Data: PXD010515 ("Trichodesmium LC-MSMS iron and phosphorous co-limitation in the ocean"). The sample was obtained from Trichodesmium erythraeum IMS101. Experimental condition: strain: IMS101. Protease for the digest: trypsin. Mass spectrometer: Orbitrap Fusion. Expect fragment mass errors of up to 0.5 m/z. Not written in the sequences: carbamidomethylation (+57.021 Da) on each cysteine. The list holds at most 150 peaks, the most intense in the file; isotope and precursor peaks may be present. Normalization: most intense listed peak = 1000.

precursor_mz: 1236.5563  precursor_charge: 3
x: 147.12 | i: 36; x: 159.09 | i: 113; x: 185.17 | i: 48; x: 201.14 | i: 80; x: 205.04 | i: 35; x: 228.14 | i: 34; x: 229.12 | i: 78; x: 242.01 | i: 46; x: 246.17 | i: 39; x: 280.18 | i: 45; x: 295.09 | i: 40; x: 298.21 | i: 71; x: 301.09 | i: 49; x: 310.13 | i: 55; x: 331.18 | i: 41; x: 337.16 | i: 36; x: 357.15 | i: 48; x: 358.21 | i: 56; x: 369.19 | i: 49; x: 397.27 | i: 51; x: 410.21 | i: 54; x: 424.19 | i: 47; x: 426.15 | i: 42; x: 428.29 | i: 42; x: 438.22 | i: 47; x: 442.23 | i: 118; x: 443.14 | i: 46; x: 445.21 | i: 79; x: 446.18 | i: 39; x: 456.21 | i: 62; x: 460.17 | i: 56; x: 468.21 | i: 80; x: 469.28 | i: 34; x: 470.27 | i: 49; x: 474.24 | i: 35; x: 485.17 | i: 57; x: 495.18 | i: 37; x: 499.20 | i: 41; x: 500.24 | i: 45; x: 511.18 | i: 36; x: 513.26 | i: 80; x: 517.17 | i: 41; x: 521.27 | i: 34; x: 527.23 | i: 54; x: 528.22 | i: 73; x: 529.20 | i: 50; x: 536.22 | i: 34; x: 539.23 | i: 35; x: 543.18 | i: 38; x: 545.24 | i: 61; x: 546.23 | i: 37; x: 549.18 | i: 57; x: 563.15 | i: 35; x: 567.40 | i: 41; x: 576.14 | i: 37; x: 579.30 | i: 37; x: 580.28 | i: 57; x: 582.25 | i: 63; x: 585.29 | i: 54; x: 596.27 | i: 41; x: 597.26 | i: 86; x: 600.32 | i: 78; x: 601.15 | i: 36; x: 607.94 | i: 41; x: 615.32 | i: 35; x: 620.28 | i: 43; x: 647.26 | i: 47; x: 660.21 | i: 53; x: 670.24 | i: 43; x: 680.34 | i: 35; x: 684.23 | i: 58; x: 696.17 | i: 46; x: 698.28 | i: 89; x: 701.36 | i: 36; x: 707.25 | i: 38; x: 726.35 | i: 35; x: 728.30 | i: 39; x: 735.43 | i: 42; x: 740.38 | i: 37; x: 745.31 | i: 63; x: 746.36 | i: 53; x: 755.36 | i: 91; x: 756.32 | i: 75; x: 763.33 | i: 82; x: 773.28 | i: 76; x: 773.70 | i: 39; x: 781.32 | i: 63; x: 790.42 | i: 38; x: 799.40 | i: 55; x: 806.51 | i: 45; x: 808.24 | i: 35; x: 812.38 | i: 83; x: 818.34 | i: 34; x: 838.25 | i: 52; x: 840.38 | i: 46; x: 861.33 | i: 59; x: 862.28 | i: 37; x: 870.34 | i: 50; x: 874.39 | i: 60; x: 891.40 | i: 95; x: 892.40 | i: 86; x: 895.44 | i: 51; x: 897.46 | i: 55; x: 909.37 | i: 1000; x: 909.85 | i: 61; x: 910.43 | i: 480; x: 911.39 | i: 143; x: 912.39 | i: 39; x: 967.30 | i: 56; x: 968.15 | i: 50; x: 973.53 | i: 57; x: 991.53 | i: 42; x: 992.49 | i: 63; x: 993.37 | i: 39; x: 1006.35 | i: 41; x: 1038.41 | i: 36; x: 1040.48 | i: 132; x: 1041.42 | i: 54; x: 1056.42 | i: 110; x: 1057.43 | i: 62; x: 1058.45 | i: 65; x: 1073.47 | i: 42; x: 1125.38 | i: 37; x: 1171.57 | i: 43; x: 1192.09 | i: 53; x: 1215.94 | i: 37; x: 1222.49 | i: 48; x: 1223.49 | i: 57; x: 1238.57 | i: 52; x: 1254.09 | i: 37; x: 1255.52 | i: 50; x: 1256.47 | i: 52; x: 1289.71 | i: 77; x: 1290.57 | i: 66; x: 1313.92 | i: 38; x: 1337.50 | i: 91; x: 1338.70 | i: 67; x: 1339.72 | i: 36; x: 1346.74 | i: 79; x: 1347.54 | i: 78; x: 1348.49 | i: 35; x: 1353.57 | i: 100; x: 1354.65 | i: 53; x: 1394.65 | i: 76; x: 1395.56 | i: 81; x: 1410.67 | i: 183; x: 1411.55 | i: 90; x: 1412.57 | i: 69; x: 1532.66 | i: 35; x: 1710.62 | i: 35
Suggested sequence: DLESTGLGFM[Oxidation]GM[Oxidation]GVSGGEEGALWGPSLMPGGTEASYK
Probability: 0.55
Next best: DLESTGLGFM[Oxidation]GMGVSGGEEGALWGPSLM[Oxidation]PGGTEASYK (confidence 0.20); DLESTGLGFMGM[Oxidation]GVSGGEEGALWGPSLM[Oxidation]PGGTEASYK (confidence 0.15)
The doubt is over which residue is modified.
Taxon: Trichodesmium erythraeum
Measured neutral mass: 3706.647 Da
Marked peaks (top candidate): y1 147.12, imm(W) 159.09, a2 201.14, b2 229.12, y2 310.13, b3 358.21, y3 397.27, b4 445.21, y4 468.21, y4 isotope 469.28, b5-H2O 528.22, y5-H2O 579.30, y5-NH3 580.28, y5 597.26, y6-H2O 680.34, y6 698.28, y7 755.36, b8 773.28, y8 812.38, y9-H2O 891.40, y9 909.37, y10 1040.48, y10 isotope 1041.42, y13 1337.50, y13 isotope 1338.70